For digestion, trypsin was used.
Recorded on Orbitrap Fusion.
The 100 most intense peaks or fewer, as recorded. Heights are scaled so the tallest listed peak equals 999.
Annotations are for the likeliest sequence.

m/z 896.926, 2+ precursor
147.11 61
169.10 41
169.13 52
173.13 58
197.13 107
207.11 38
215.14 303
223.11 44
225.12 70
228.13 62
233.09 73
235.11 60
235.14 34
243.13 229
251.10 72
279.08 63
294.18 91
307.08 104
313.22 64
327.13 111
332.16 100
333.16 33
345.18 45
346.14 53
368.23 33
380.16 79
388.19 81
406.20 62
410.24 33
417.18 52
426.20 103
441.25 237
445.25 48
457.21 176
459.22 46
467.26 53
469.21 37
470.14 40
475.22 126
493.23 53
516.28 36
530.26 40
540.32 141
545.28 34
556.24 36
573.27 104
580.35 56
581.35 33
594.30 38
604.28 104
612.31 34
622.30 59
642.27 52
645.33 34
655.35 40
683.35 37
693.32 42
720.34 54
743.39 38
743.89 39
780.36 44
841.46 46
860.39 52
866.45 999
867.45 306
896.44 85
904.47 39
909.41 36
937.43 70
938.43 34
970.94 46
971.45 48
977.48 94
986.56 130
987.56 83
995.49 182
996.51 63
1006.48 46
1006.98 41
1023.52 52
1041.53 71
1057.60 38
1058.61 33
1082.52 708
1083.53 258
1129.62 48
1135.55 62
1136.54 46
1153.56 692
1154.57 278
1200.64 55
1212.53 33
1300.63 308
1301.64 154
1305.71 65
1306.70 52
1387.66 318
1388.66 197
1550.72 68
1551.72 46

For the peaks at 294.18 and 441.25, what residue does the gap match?
Delta = 147.07; match: phenylalanine (F) (residue mass 147.07).

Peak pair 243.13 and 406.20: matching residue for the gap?
The difference is 163.07, which corresponds to tyrosine (Y), residue mass 163.06.

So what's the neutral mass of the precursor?
With 1.00728 as the proton mass, (m/z − 1.00728) × 2 = 1791.837 Da.

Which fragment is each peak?
y1 +K	147.11
y2 +F	294.18
y3 +F	441.25
y4 +V	540.32
y5 +D	655.35
y7 +PN	866.45
y8 +E	995.49
y9 +S	1082.52
y10 +A	1153.56
y11 +F	1300.63
y12 +S	1387.66
y13 +Y	1550.72
b2 +EL	243.13
b3 +Y	406.20
b4 +S	493.23
y8-H2O	977.48
y10-H2O	1135.55
b2-H2O	225.12
b3-H2O	388.19
b4-H2O	475.22
b5-H2O	622.30
b6-H2O	693.32
b7-H2O	780.36
b8-H2O	909.41
a2	215.14
internal-SF-CO	207.11
internal-YS-CO	223.11
internal-YS-H2O	233.09
internal-SF	235.11
internal-YS	251.10
internal-PND	327.13
internal-PNDV	426.20
internal-PNDVF	573.27
internal-PNDVFF	720.34
y7 13C	867.45
y9 13C	1083.53
y10 13C	1154.57
y11 13C	1301.64
y12 13C	1388.66
y13 13C	1551.72

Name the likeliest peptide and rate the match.
ELYSFASEPNDVFFK
Conf.: 99%

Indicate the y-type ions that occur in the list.
y1, y2, y3, y4, y5, y7, y8, y9, y10, y11, y12 and y13.